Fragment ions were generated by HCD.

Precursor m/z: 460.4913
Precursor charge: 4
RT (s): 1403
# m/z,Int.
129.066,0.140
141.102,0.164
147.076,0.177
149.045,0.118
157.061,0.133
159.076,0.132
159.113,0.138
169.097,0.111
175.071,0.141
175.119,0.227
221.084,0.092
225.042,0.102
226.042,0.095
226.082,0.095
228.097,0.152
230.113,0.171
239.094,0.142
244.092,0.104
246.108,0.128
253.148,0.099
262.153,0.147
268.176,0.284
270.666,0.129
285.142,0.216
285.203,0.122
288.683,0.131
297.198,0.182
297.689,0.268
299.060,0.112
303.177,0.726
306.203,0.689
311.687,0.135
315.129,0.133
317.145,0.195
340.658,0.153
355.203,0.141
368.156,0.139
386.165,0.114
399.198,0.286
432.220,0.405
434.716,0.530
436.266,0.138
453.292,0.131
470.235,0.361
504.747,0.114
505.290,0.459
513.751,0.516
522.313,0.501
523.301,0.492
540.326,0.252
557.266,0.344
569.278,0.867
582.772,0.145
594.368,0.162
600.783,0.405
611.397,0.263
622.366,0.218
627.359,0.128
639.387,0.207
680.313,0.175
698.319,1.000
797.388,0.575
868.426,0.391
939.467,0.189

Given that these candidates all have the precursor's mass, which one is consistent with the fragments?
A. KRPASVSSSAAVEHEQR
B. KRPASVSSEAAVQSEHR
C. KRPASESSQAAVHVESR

Answer A: KRPASVSSSAAVEHEQR. How many b and y ions does each candidate match? 20 for A, 9 for B and 6 for C.

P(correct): 99%
Explained peaks:
141.10  int PA-CO
147.08  int SS-CO
157.06  int SS-H2O
159.08  int AS
169.10  int PA
175.07  int SS
175.12  y1
228.10  int SSA-H2O
230.11  int SAA
246.11  int SSA
262.15  b5-NH3²⁺
268.18  b2-NH3
270.67  b5²⁺
285.14  y4²⁺
285.20  b2
303.18  y2
311.69  b6-NH3²⁺
317.15  int SSAA
340.66  y5-H2O²⁺
355.20  b7-NH3²⁺
399.20  y6²⁺
432.22  y3
434.72  y7²⁺
436.27  b4-NH3
453.29  b4
470.24  y8²⁺
504.75  y9-H2O²⁺
513.75  y9²⁺
522.31  b5-H2O
523.30  b5-NH3
540.33  b5
557.27  y10²⁺
569.28  y4
600.78  y11²⁺
611.40  a6
622.37  b6-NH3
639.39  b6
680.31  y5-H2O
698.32  y5
797.39  y6
868.43  y7
939.47  y8